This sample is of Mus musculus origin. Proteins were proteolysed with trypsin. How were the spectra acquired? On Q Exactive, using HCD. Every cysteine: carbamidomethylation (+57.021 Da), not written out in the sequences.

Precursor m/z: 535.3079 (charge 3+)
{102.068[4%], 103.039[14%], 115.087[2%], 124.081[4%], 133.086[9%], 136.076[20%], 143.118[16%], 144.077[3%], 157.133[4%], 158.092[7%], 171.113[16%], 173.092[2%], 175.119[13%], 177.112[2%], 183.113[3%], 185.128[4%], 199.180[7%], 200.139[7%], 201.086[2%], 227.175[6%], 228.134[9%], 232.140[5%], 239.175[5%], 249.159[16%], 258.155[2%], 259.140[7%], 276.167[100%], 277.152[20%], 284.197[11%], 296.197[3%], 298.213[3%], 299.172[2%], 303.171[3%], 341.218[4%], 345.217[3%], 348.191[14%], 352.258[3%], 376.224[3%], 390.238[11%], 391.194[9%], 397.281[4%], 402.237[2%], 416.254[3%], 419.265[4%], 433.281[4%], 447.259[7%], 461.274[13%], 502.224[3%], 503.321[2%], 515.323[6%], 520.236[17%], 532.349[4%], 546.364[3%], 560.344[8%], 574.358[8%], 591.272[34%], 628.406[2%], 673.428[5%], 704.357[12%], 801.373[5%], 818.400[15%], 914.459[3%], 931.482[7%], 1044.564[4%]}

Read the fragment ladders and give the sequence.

The precursor at m/z 535.3079 with charge 3+ has a neutral mass of 1602.902 Da.

Reading the y ions from the C-terminus, with water plus a proton (19.018) as the start:
y1 175.119: +156.101 = R
y2 276.167: +101.048 = T
y3 391.194: +115.027 = D
y4 520.236: +129.042 = E
y5 591.272: +71.036 = A
y6 704.357: +113.085 = L/I
y7 818.400: +114.043 = N
y8 931.482: +113.082 = L/I
y9 1044.564: +113.082 = L/I
Beyond the last y ion, up to the whole peptide (MH+): 559.35 = a gap (residues unknown)

b ladder, starting at 1.007 for a proton, read from the N-terminus:
b2 171.113: +170.106 = a gap that fits A + V, or G + L/I (order open)
b3 284.197: +113.084 = L/I
b4 447.259: +163.062 = Y
b5 560.344: +113.085 = L/I
b6 673.428: +113.084 = L/I

Reading, N- to C-terminus: (170.106 Da)LYLLLNLAEDTR (unresolved stretches are given as masses). I and L are not distinguished.

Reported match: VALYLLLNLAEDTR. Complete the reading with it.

170.106 = VA (calculated 170.106)
Total: 1602.898 Da calculated, 1602.902 Da from the precursor.

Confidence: secure, 99%
Peak labels:
136.08  imm. Y
143.12  a2
157.13  int(AL-CO)
158.09  y1-NH3
171.11  b2
173.09  int(AE-CO)
175.12  y1
185.13  int(AL)
199.18  int(LL-CO)
200.14  int(LN-CO)
201.09  int(AE)
227.18  int(LL)
228.13  int(LN)
249.16  int(LY-CO)
258.16  y2-H2O
259.14  y2-NH3
276.17  y2
277.15  int(LY)
284.20  b3
299.17  int(NLA)
341.22  int(LLN)
348.19  int(ALY)
390.24  int(LYL)
391.19  y3
419.27  a4
447.26  b4
461.27  int(ALYL)
502.22  y4-H2O
503.32  int(LYLL)
520.24  y4
532.35  a5
560.34  b5
591.27  y5
673.43  b6
704.36  y6
801.37  y7-NH3
818.40  y7
914.46  y8-NH3
931.48  y8
1044.56  y9